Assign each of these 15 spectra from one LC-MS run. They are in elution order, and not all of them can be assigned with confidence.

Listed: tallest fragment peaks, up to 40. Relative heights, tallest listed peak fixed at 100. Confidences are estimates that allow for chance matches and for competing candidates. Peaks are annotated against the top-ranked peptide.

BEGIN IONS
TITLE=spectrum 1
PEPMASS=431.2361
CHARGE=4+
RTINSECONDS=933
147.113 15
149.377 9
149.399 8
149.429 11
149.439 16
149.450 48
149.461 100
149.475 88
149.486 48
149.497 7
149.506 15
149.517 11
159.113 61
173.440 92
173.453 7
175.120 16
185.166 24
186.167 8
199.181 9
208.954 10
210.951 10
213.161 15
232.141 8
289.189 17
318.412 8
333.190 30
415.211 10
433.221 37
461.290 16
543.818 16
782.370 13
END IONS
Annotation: -
Suggested sequence: no confident match

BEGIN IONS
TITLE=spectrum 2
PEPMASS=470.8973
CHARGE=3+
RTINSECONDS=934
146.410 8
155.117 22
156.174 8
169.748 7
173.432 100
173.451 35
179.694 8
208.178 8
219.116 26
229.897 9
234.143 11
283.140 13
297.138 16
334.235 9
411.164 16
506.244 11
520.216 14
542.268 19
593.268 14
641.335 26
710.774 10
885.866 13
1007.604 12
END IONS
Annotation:
- 234.143: y2
- 542.268: y5
- 641.335: y6
- 520.216: b5
- 593.268: b6-CH4SO
- 219.116: a2
- 411.164: int SEGH
Suggested sequence: M[Oxidation]VSEGHIVGNHSK (80%) or something else (20%)

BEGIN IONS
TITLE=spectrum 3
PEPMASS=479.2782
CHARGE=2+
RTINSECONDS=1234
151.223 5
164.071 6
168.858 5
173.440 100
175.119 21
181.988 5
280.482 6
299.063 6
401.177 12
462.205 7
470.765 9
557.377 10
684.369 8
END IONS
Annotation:
- 175.119: y1
- 557.377: y5
- 401.177: b3
- 684.369: b6
- 470.765: p-NH3^2
Suggested sequence: REDGIIVR (90%)
Formula: C40H72N14O13
Theoretical neutral mass: 956.5403 Da
Precursor mass error: +1.6 ppm
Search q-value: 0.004
Protein: Gamma-aminobutyrate metabolism dehydratase/isomerase [includes: 4-hydroxybutyryl-coa dehydratase vinylacetyl-coa-delta-isomerase] (abfD, Q185L4)

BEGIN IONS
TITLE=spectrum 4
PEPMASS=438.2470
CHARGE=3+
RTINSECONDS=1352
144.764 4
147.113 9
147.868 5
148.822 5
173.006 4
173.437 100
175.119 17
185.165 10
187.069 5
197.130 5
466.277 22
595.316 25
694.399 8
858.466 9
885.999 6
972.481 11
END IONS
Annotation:
- 175.119: y1
- 466.277: y3
- 595.316: y4
- 694.399: y5
- 972.481: y7
Suggested sequence: KLVDYVEYKR (98%)
Formula: C61H97N15O17
Theoretical neutral mass: 1311.7187 Da
Precursor mass error: +0.4 ppm
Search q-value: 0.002
Protein: Transcriptional regulator, MerR family (CD630_35830, Q181I6)

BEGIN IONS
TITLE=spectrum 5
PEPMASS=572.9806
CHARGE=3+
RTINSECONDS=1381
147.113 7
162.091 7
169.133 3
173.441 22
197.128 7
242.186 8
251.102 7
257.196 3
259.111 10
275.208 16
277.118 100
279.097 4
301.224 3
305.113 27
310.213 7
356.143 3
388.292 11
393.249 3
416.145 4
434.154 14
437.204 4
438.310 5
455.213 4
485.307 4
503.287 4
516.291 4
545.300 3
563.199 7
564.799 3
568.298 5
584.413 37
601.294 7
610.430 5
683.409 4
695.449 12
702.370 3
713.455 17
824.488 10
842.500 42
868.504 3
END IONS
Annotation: -
Suggested sequence: no confident match

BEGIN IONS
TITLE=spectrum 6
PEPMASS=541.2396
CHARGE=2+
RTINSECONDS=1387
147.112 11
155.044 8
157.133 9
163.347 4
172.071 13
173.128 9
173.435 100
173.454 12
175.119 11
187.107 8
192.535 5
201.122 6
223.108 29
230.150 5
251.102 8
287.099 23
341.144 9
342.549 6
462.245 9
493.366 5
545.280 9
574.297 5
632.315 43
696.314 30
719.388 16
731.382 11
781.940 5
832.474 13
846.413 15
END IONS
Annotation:
- 175.119: y1
- 462.245: y3
- 696.314: y5
- 172.071: b2
- 287.099: b3
- 545.280: y4-CH4SO
- 632.315: y5-CH4SO
- 731.382: y6-CH4SO
- 846.413: y7-CH4SO
- 155.044: b2-NH3
Suggested sequence: GNDVSM[Oxidation]WTR (85%) or something else (15%)
Formula: C44H68N14O16S
Theoretical neutral mass: 1080.4658 Da
Precursor mass error: -1.1 ppm
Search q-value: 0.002
Protein: Glycerol-3-phosphate dehydrogenase [NAD(P)+] (gpsA, Q182W5)

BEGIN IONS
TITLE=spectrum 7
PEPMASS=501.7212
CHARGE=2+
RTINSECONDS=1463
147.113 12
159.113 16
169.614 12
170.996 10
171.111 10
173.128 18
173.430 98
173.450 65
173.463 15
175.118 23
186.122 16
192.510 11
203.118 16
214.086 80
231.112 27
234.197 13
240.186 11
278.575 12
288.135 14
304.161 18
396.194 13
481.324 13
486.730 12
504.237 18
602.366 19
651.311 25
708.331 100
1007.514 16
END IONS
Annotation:
- 175.118: y1
- 304.161: y2
- 504.237: y4
- 651.311: y5
- 708.331: y6
- 231.112: b2-CH4SO
- 288.135: b3-CH4SO
Suggested sequence: FM[Oxidation]GFAEER (95%)
Formula: C44H63N11O14S
Theoretical neutral mass: 1001.4277 Da
Precursor mass error: +0.2 ppm
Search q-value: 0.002
Protein: Release factor glutamine methyltransferase (hemK, Q180Y4)

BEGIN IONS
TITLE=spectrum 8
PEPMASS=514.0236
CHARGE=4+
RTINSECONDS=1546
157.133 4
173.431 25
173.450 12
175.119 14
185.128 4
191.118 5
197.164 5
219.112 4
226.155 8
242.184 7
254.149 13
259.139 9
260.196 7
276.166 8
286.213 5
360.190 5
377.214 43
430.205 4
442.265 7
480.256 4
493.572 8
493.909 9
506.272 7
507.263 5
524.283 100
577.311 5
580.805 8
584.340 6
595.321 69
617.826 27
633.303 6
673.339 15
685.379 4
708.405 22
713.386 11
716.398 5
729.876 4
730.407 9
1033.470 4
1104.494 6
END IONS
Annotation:
- 175.119: y1
- 276.166: y2
- 377.214: y3
- 524.283: y4
- 595.321: y5
- 708.405: y6
- 242.184: b2
- 442.265: b4
- 584.340: b6
- 713.386: b7
- 259.139: y2-NH3
- 360.190: y3-NH3
- 506.272: y4-H2O
- 507.263: y4-NH3
- 577.311: y5-H2O
- 157.133: int IA-CO
- 185.128: int IA
- 191.118: int AF-CO
- 219.112: int AF
Suggested sequence: KIAEAAEKFGNGQLAFTTR at M+1 (90%)
Formula: C91H146N26O28
Theoretical neutral mass: 2051.0800 Da

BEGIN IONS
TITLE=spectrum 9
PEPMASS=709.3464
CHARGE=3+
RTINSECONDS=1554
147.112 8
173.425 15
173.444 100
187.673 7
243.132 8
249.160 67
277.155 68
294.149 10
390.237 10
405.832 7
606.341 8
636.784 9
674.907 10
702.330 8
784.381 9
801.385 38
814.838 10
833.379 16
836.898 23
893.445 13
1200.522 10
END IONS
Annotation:
- 147.112: y1
- 294.149: y2
- 833.379: y14^2
- 277.155: b2
- 390.237: b3
- 801.385: y14-CH4SO^2
- 249.160: a2
Suggested sequence: LYIAPTADSREEWQATM[Oxidation]K (90%)
Formula: C93H144N24O31S
Theoretical neutral mass: 2125.0150 Da
Precursor mass error: +1.1 ppm
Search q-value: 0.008
Protein: Nitrilase (Carbon-nitrogen hydrolase) (CD630_28420, Q183S8)

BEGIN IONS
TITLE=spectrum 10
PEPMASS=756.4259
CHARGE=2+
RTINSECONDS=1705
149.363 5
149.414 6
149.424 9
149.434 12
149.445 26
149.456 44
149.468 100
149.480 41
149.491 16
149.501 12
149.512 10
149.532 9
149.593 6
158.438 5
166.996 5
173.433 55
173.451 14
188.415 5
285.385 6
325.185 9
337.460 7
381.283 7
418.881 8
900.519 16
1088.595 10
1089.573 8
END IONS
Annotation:
- 900.519: y8
- 1088.595: y10
- 325.185: b3
Suggested sequence: VPQVSTPTLVEVSR (60%) or something else (40%)

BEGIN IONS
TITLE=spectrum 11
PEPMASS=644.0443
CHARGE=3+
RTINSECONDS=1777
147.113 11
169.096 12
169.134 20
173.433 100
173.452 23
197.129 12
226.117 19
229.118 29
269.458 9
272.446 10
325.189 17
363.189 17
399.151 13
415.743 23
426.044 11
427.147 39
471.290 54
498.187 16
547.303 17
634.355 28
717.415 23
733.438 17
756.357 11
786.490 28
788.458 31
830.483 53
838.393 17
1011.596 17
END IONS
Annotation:
- 147.113: y1
- 471.290: y4
- 634.355: y5
- 733.438: y6
- 830.483: y7
- 415.743: y7^2
- 786.490: b8
- 169.134: b3-H2O^2
- 1011.596: b11-H2O
- 325.189: int PQV
Suggested sequence: KILFVAGGVGSAPVYPQVK (90%)
Formula: C92H148N22O23
Theoretical neutral mass: 1929.1088 Da
Precursor mass error: +1.2 ppm
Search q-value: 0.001
Protein: Ferredoxin--NADP(+) reductase subunit alpha (CD630_15360, Q18C55)

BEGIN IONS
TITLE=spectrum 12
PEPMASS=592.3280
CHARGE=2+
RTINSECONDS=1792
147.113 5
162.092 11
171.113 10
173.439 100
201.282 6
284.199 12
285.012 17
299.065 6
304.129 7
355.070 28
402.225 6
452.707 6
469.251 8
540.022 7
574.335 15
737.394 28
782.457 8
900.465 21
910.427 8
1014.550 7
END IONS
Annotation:
- 574.335: y5
- 737.394: y6
- 900.465: y7
- 171.113: b2
- 284.199: b3
Suggested sequence: GILYYTIGQR (90%)
Formula: C55H86N14O15
Theoretical neutral mass: 1182.6397 Da
Precursor mass error: +1.5 ppm
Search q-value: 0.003
Protein: tRNA-specific 2-thiouridylase MnmA (mnmA, Q18BE2)

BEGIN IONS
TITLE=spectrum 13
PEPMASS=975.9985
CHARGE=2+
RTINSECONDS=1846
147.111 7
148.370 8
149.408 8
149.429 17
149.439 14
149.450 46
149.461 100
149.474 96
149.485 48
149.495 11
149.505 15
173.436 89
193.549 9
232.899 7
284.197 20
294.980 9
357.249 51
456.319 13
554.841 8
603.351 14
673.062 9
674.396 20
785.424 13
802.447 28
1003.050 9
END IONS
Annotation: -
Suggested sequence: none found

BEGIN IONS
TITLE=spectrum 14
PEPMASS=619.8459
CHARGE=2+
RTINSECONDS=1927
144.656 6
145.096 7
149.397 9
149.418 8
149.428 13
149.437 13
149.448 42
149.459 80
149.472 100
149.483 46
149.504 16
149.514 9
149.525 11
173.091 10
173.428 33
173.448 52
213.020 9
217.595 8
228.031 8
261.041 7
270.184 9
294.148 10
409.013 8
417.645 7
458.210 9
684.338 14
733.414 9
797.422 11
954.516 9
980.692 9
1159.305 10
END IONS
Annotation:
- 294.148: y2
- 684.338: y5
- 797.422: y6
- 173.091: b2
- 145.096: a2
Suggested sequence: ATLGVLNYIM[Oxidation]K (90%)
Formula: C56H95N13O16S
Theoretical neutral mass: 1237.6740 Da
Precursor mass error: +2.6 ppm
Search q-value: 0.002
Protein: Phosphoglucomutase (pgmA, Q183L5)

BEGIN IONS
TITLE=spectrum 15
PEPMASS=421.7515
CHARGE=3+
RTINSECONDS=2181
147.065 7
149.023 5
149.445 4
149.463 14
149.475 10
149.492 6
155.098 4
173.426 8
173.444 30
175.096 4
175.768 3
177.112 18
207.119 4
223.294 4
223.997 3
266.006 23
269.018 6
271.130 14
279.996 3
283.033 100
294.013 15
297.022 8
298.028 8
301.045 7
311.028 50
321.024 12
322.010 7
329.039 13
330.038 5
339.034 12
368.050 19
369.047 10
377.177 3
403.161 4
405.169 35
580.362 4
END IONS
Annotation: -
Suggested sequence: none found

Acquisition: The sample was obtained from Clostridioides difficile 630. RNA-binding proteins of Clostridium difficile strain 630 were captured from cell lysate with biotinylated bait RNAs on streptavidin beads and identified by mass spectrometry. Bait RNAs coupled to adaptor-biotin streptavidin Dynabeads M-270; lysate applied, washed, eluted with LDS sample buffer; LC-MS/MS on Orbitrap Fusion. Conditions of this sample: strain: 630; material: cell lysate; extract: RNA-bait pull-down eluate (streptavidin beads). Peptides were generated by digestion with trypsin. Acquisition details: instrument Orbitrap Fusion, fragmentation HCD.